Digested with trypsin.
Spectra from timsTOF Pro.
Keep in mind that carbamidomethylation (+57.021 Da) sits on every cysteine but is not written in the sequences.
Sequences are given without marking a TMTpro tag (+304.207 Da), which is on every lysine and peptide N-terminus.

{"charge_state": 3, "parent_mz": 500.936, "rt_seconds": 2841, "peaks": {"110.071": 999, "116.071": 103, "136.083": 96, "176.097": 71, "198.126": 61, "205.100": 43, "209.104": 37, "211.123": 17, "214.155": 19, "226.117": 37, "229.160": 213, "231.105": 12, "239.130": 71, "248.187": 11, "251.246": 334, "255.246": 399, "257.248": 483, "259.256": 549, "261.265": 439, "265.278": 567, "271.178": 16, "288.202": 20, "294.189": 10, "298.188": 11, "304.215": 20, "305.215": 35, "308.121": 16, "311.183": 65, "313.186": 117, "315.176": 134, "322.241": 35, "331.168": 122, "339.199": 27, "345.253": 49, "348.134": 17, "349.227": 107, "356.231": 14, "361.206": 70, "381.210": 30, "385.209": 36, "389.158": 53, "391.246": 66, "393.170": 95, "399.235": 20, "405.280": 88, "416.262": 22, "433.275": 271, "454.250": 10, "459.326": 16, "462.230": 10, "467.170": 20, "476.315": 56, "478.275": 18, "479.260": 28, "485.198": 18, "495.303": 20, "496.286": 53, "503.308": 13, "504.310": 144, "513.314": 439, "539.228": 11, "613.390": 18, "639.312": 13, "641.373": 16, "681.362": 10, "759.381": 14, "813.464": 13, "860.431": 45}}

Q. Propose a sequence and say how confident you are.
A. {"QAHTMDPQLR": "near certain"}

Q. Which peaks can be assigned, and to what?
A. y2+ 288.202, y3+ 416.262, y4+ 513.314, y6+ 759.381, y7+ 860.431, b1+ 433.275, b2+ 504.310, b3+ 641.373, y2-NH3+ 271.178, y3-NH3+ 399.235, y4-H2O+ 495.303, y4-NH3+ 496.286, a1+ 405.280, a2+ 476.315, immonium H 110.071, whole tag 305.215